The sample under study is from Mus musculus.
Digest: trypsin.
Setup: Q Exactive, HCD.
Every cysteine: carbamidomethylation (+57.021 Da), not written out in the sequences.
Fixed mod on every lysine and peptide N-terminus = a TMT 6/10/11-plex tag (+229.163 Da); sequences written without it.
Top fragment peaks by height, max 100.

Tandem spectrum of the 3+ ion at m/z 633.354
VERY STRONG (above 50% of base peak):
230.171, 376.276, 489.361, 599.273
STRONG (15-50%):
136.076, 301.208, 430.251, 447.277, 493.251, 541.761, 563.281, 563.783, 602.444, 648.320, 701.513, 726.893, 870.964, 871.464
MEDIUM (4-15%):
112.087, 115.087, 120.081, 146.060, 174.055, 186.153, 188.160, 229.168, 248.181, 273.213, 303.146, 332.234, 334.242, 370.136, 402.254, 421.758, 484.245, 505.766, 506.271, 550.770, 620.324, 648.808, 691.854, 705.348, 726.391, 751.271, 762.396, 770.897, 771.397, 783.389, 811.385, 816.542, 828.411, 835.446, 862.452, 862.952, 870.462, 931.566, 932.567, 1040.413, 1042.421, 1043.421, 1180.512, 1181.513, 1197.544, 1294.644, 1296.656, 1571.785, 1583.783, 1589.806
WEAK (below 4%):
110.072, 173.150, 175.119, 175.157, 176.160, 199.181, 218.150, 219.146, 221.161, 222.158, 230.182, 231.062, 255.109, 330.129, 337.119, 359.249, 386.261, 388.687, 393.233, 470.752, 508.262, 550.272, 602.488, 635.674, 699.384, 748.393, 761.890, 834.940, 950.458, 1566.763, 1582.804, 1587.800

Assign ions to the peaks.
376.276 (y1) | 489.361 (y2) | 602.444 (y3) | 701.513 (y4) | 816.542 (y5) | 931.566 (y6) | 301.208 (b1) | 430.251 (b2) | 648.320 (b3) | 811.385 (b4) | 484.245 (b5 2+) | 541.761 (b6 2+) | 1197.544 (b7) | 599.273 (b7 2+) | 648.808 (b8 2+) | 705.348 (b9 2+) | 761.890 (b10 2+) | 359.249 (y1-NH3) | 726.391 (y9-NH3 2+) | 950.458 (b5-NH3) | 1180.512 (b7-NH3) | 273.213 (a1) | 402.254 (a2) | 620.324 (a3) | 783.389 (a4) | 231.062 (internal DD) | 330.129 (internal DDV) | 112.087 (imm R-NH3) | 136.076 (imm Y) | 230.171 (whole tag) | 932.567 (y6 isotope) | 1181.513 (b7-NH3 isotope)

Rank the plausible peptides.
AEW[Dioxidation]YRDDVLLK, 90%

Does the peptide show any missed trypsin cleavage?
1 left uncut: after R5.

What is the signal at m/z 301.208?
The annotation at m/z 301.208 is b1, which stands for the first residue (A), charge 1+.

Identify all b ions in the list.
b1, b2, b3, b4, b5, b6, b7, b8, b9 and b10.

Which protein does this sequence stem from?
Myomesin 2 (Myom2, Q14BI5), residues 314 to 324.